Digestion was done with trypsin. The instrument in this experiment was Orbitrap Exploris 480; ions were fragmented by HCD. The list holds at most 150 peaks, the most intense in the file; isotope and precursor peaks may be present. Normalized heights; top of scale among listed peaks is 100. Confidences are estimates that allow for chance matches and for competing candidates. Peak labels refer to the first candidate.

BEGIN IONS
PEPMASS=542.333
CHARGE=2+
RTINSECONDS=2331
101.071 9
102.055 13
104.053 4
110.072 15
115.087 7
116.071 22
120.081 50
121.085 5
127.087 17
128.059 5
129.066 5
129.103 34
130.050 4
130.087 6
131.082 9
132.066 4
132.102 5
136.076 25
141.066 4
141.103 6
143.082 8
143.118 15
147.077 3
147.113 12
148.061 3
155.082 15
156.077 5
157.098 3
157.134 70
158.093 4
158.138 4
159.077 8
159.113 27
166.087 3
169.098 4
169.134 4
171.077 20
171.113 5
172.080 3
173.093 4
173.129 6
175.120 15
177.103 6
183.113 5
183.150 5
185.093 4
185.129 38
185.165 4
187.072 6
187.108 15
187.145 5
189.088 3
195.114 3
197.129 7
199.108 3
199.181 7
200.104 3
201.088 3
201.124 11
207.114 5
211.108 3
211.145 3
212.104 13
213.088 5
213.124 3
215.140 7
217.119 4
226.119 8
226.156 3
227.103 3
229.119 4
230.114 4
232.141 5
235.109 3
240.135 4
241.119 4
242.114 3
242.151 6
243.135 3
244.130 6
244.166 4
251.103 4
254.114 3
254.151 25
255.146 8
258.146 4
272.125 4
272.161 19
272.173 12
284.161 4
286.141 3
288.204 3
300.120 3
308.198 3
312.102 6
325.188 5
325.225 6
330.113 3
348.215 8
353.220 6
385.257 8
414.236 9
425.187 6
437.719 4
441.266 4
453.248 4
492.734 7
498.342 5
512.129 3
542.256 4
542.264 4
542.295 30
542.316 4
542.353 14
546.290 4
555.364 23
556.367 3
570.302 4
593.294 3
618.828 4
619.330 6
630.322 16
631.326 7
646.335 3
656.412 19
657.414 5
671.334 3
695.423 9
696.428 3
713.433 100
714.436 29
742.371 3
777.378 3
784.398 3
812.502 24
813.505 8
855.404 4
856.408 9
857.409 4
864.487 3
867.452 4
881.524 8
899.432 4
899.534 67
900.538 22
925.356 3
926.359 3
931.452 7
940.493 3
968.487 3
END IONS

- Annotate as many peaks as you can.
  175.12 is y1 +R, 272.17 is y2 +P, 385.26 is y3 +L, 498.34 is y4 +I, 555.36 is y5 +G, 656.41 is y6 +T, 713.43 is y7 +G, 899.53 is y9 +SV, 185.13 is b2 +AL, 272.16 is b3 +S, 158.09 is y1-NH3, 255.15 is y2-NH3, 695.42 is y7-H2O, 348.22 is y7-H2O++, 881.52 is y9-H2O, 441.27 is y9-H2O++, 254.15 is b3-H2O, 353.22 is b4-H2O, 157.13 is a2, 244.17 is a3, 129.10 is VG-CO internal, 131.08 is GT-CO internal, 141.07 is GT-H2O internal, 143.12 is GI-CO internal, 157.10 is VG internal, 159.08 is GT internal, 159.11 is SV-CO internal, 169.10 is SV-H2O internal, 171.11 is GI internal, 173.13 is LS-CO internal, 183.11 is LS-H2O internal, 183.15 is LP-CO internal, 187.11 is SV internal, 201.12 is LS internal, 211.15 is LP internal, 226.12 is SVG-H2O internal, 240.14 is VGT-H2O internal, 244.13 is SVG internal, 258.15 is VGT internal, 158.14 is a2 M+1, 556.37 is y5 M+1, 657.41 is y6 M+1, 696.43 is y7-H2O M+1, 714.44 is y7 M+1, 900.54 is y9 M+1

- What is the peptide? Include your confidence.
  ALSVGTGILPR (prob. 99%)